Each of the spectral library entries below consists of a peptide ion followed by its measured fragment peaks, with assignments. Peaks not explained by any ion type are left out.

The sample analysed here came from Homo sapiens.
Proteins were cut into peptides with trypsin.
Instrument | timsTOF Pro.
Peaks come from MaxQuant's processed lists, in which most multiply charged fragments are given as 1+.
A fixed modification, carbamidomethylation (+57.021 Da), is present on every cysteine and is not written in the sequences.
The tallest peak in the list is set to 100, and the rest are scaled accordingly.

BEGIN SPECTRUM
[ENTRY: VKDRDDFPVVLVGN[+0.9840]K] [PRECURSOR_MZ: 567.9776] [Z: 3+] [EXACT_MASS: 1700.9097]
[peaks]
* 1701.919 = 100 [prec]
* 630.382 = 50 [y_6]
* 1474.751 = 40 [y_13]
* 1072.544 = 37 [b_9]
* 826.496 = 20 [y_8]
* 1602.839 = 19 [y_14]
* 531.311 = 17 [y_5]
* 729.450 = 16 [y_7]
* 876.424 = 15 [b_7]
* 418.229 = 15 [y_4]
* 319.159 = 9 [y_3]
* 1044.550 = 7 [a_9]
END SPECTRUM
Confidence: fairly confident

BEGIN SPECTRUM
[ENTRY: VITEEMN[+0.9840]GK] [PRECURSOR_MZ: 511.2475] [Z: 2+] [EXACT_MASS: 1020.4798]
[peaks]
* 809.337 = 100 [y_7]
* 922.421 = 22 [y_8]
* 579.244 = 20 [y_5]
* 708.287 = 19 [y_6]
* 450.200 = 6 [y_4]
* 319.160 = 5 [y_3]
* 561.230 = 5 [y_5-H2O]
* 572.289 = 2 [b_5]
* 376.117 = 2 [int EMN[+0.9840]]
END SPECTRUM
Confidence: fairly confident